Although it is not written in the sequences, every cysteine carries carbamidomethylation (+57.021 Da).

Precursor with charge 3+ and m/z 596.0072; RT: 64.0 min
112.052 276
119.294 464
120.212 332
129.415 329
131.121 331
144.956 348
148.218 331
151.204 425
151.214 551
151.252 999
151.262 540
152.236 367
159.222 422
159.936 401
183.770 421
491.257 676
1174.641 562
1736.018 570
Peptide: ADAIIKLIESQIQTSR
Probability correct: 60%
Explained peaks:
* 491.26 = y4+
* 1174.64 = y10+

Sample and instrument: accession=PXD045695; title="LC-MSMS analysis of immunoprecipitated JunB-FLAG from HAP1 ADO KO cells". Biological source: Homo sapiens. The study asks whether N-terminal cysteine proteins are acetylated by NatA or oxidised by the oxygen-sensing enzyme ADO. Here, FLAG-tagged JunB was immunoprecipitated from ADO knockout HAP1 cells treated with control siRNA or siRNA against NAA10 or NAA20, with two biological replicates each. The JunB N-terminal acetylation status was then determined by LC-MS/MS. Sample conditions: strain: HAP1; material: cells; genotype: ADO knockout, transfected with JUNB-FLAG plasmid; health: chronic myelogenous leukemia derived cell line; treatment: non-targeting control siRNA; dose: 25 nM siRNA; medium: IMDM; extract: JUNB-FLAG immunoprecipitation (Flag-Trap), Arg-C digest. Instrument = Orbitrap Eclipse; fragmentation = HCD.